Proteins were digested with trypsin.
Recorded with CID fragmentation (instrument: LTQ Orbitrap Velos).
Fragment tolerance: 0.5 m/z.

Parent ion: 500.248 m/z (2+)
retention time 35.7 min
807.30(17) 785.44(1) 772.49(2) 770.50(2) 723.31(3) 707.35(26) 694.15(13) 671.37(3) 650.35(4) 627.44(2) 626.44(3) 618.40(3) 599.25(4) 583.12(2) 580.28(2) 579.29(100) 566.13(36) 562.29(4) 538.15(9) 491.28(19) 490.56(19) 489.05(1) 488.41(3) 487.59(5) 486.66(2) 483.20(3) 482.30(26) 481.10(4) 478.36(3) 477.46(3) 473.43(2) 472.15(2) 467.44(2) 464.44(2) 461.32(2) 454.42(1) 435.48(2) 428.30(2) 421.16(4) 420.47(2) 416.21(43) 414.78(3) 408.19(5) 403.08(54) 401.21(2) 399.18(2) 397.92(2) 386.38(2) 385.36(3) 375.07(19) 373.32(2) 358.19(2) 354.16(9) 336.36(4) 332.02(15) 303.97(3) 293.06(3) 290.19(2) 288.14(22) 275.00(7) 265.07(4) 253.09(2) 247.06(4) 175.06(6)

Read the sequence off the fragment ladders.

Neutral mass 998.481 Da (precursor m/z 500.248, 2+).

y ions in order from the C-terminus, measured from water plus a proton (19.018):
y1 175.06: +156.04 = R
y2 288.14: +113.08 = L/I
y3 416.21: +128.07 = K/Q
y4 579.29: +163.08 = Y
y5 650.35: +71.06 = A
y6 707.35: +57.00 = G
Beyond the last y ion, up to the whole peptide (MH+): 292.14 = maybe E + Y; order not shown

b ions: N-terminus first, starting mass one proton (1.007):
b2 293.06: +292.05 = maybe E + Y; order not shown
b 421.16: +128.10 = maybe K/Q, or A + G; order not shown

That gives [292.05 Da]GAY(K/Q)LR; these steps do not settle the rest. Mass does not tell L from I, so L stands for either.

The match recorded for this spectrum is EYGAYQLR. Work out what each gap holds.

292.05 = EY (calculated 292.106)
Total: 998.482 Da calculated, 998.481 Da from the precursor.

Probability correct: 99%
Fragment annotation: {"175.06": "y1", "288.14": "y2", "416.21": "y3", "579.29": "y4", "650.35": "y5", "707.35": "y6", "354.16": "y6++", "293.06": "b2", "421.16": "b4", "399.18": "y3-NH3", "562.29": "y4-NH3", "275.00": "b2-H2O", "332.02": "b3-H2O", "403.08": "b4-H2O", "566.13": "b5-H2O", "694.15": "b6-H2O", "807.30": "b7-H2O", "265.07": "a2", "491.28": "prec-H2O++", "580.28": "y4 M+1"}